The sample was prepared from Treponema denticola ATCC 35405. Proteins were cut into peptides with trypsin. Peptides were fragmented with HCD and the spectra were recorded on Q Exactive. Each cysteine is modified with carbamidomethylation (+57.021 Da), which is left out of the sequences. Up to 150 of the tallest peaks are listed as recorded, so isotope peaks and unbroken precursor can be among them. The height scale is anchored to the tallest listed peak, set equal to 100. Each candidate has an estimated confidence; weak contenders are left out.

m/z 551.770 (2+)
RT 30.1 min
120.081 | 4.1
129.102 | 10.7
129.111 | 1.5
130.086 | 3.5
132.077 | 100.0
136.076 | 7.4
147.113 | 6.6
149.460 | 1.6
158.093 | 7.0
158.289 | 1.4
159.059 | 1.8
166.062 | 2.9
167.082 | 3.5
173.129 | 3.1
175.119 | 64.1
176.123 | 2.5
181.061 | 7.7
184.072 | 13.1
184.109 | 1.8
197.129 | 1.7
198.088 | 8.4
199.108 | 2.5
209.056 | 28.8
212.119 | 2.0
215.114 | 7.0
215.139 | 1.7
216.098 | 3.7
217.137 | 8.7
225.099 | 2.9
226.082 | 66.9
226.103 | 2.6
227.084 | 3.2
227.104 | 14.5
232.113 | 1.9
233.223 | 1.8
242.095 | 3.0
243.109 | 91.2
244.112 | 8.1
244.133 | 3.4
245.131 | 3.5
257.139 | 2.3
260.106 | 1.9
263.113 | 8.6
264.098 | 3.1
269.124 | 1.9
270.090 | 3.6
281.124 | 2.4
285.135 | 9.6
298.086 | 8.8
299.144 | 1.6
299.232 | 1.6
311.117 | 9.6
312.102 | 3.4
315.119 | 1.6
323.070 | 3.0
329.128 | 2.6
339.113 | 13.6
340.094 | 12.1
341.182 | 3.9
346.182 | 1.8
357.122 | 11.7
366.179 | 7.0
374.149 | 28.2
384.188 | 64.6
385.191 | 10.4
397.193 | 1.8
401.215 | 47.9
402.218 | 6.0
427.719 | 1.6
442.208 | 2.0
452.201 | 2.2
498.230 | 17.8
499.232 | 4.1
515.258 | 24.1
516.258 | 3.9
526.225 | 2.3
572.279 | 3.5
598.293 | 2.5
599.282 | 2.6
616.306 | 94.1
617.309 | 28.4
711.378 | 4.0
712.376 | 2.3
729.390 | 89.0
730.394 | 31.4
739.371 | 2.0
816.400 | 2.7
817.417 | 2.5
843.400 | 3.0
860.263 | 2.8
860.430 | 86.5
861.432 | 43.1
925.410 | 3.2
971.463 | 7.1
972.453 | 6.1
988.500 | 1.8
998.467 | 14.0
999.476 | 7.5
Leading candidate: NQMITNPER (prob. 99%)
Modified residues: none; Chemical formula: C44H75N15O16S; Intensity explained: 71%; Bonds covered: 6 of 8; Observed mass: 1101.525 Da; Residues the ladder does not order: N1-Q2, P7-E8
Annotated peaks:
y(1)-NH3	158.093
y(1)	175.119
y(1) iso1	176.123
int. IT-H2O	197.129
int. TN-H2O	198.088
int. PE-CO	199.108
a(2)	215.114
int. IT	215.139
int. TN	216.098
int. MI-CO	217.137
b(2)-H2O	225.099
b(2)-NH3	226.082
b(2)-NH3 iso1	227.084
int. PE	227.104
int. QM-CO	232.113
b(2)	243.109
b(2) iso1	244.112
int. MI	245.131
int. QM	260.106
int. MIT	346.182
b(3)-NH3	357.122
b(3)	374.149
y(3)-NH3	384.188
y(3)-NH3 iso1	385.191
y(3)	401.215
y(3) iso1	402.218
y(4)-NH3	498.230
y(4)-NH3 iso1	499.232
y(4)	515.258
y(4) iso1	516.258
y(5)-H2O	598.293
y(5)-NH3	599.282
y(5)	616.306
y(5) iso1	617.309
y(6)-H2O	711.378
y(6)-H2O iso1	712.376
y(6)	729.390
y(6) iso1	730.394
y(7)-NH3	843.400
y(7)	860.430
y(7) iso1	861.432
y(8)-NH3	971.463